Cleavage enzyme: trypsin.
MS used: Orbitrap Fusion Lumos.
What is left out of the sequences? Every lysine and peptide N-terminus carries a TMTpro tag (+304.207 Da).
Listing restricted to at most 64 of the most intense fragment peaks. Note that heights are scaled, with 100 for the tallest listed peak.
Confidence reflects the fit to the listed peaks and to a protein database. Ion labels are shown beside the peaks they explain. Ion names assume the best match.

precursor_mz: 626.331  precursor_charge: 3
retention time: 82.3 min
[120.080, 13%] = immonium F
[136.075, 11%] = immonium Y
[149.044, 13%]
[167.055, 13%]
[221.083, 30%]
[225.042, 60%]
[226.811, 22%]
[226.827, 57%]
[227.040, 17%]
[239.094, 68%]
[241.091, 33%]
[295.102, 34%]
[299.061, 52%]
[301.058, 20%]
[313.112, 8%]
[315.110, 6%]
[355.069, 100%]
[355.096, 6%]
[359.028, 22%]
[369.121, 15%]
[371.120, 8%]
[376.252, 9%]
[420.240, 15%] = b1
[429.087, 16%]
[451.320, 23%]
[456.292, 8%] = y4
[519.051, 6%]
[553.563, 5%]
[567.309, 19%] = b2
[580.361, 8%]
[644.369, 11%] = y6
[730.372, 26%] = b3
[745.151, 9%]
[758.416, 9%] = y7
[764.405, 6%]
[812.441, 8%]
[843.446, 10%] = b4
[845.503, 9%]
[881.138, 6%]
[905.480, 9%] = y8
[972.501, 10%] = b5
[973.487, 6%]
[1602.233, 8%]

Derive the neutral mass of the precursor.
1875.971 Da. Working: subtract the proton mass 1.00728 from the m/z, then multiply by 3.

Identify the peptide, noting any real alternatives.
DFYLEFNTSPAIR, 99%

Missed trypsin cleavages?
The peptide contains none.

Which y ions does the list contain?
y4, y6, y7 and y8.

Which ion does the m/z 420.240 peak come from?
The peak at m/z 420.240 belongs to b1, i.e. the first residue (D), charge 1+.

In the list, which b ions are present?
b1, b2, b3, b4 and b5.